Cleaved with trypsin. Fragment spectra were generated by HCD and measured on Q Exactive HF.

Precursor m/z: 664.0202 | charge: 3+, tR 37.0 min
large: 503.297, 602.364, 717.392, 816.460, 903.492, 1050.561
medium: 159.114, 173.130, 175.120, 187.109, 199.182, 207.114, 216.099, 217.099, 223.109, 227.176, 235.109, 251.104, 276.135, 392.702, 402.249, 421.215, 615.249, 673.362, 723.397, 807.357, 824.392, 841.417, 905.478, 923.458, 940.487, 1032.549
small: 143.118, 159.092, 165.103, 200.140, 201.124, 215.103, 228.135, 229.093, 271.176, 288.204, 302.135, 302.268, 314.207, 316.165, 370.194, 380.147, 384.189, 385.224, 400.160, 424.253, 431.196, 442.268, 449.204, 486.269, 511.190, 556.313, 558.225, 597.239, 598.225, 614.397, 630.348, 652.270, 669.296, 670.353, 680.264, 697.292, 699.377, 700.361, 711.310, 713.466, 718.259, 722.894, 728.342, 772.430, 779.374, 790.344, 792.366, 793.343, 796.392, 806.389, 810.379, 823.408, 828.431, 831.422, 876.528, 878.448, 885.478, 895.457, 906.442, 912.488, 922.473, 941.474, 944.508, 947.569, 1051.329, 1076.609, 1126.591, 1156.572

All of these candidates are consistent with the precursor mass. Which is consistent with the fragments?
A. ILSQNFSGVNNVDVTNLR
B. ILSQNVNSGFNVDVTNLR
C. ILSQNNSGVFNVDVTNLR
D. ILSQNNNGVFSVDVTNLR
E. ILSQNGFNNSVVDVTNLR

ILSQNNNGVFSVDVTNLR, option D.

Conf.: 99%
Annotated peaks: 159.114 is internal SV-CO, 173.130 is internal LS-CO, 175.120 is y1, 187.109 is internal SV, 199.182 is a2, 200.140 is internal NL-CO, 201.124 is internal LS, 207.114 is internal FS-CO, 215.103 is internal VD, 216.099 is internal SQ, 217.099 is internal FS-H2O, 227.176 is b2, 228.135 is internal NL, 229.093 is internal NN, 235.109 is internal FS, 271.176 is y2-NH3, 288.204 is y2, 302.135 is internal SVD, 314.207 is b3, 385.224 is y3-NH3, 400.160 is internal NNNG, 402.249 is y3, 424.253 is b4-H2O, 442.268 is b4, 449.204 is internal FSVD, 486.269 is y4-NH3, 503.297 is y4, 556.313 is b5, 602.364 is y5, 670.353 is b6, 699.377 is y6-H2O, 700.361 is y6-NH3, 717.392 is y6, 816.460 is y7, 823.408 is b8-H2O, 824.392 is b8-NH3, 841.417 is b8, 885.478 is y8-H2O, 903.492 is y8, 912.488 is a9, 922.473 is b9-H2O, 923.458 is b9-NH3, 940.487 is b9, 1032.549 is y9-H2O, 1050.561 is y9, 1156.572 is b11-H2O